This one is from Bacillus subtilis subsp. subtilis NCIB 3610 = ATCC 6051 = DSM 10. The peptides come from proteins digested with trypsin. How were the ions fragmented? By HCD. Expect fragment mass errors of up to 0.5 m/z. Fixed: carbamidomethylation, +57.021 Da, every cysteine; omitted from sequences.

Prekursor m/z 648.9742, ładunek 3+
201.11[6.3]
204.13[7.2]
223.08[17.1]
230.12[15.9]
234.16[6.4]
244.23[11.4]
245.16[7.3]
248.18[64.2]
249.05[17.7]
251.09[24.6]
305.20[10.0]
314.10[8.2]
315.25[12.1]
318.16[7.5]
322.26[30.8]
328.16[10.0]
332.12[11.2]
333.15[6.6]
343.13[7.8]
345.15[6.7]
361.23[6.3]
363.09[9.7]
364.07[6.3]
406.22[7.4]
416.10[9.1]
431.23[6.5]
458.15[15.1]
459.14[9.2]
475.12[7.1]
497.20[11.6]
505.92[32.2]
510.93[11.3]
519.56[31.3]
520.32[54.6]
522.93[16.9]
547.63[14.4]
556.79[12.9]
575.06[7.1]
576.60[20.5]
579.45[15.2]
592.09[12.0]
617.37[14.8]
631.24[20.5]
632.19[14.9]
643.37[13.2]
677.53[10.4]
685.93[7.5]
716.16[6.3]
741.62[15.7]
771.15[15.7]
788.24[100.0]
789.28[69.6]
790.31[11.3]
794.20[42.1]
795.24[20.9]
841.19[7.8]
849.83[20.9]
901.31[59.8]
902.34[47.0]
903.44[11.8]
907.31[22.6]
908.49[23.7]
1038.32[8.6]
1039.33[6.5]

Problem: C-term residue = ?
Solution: Lysine, i.e. K.

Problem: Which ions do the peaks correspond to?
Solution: y2 = 248.18, y3 = 363.09, y5 = 592.09, y7 = 794.20, y8 = 907.31, y9++ = 522.93, y10++ = 579.45, b2 = 343.13, b3 = 458.15, b6 = 788.24, b7 = 901.31, b8 = 1038.32, b8++ = 519.56, b11++ = 677.53, b14++ = 849.83, y7 M+1 = 795.24, b8 M+1 = 1039.33

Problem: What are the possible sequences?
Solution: RWDQSDLHISDQTDTK
ID confidence: confident